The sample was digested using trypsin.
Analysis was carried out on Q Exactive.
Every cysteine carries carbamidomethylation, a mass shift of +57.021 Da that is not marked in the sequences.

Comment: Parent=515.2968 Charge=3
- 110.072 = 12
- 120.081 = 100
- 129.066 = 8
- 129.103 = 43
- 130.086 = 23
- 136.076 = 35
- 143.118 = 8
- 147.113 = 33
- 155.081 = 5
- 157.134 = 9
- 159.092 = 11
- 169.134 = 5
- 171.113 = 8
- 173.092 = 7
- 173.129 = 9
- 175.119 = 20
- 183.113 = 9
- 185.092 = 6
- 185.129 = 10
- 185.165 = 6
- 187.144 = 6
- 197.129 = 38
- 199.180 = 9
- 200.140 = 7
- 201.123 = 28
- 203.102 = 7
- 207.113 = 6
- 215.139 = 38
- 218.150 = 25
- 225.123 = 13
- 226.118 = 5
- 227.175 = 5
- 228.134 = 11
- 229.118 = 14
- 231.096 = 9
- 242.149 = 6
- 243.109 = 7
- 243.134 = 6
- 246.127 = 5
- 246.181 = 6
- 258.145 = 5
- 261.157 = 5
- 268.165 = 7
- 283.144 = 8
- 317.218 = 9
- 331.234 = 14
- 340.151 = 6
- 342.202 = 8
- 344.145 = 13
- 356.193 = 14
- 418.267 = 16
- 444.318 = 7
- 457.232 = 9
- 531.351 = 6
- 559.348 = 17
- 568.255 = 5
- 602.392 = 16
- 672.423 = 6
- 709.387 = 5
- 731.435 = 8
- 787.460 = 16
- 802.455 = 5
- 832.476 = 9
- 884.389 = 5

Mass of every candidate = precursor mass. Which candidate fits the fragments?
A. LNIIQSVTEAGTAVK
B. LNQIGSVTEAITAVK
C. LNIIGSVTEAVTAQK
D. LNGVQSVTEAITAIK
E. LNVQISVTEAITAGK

B - LNQIGSVTEAITAVK. b and y ions matched to peaks: 5 for A, 10 for B, 2 for C, 3 for D and 2 for E.

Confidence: very strong
Peak assignments: 147.113: y1+, 246.181: y2+, 317.218: y3+, 418.267: y4+, 531.351: y5+, 602.392: y6+, 731.435: y7+, 832.476: y8+, 228.134: b2+, 356.193: b3+, 129.103: y1-H2O+, 130.086: y1-NH3+, 201.123: y4-NH3++, 200.140: a2+, 258.145: int IGS
Likely interfering peptide: ELDLDIIAK (2+, m/z 515.30): 218.150: y2+, 243.134: b2+, 331.234: y3+, 444.318: y4+, 559.348: y5+, 787.460: y7+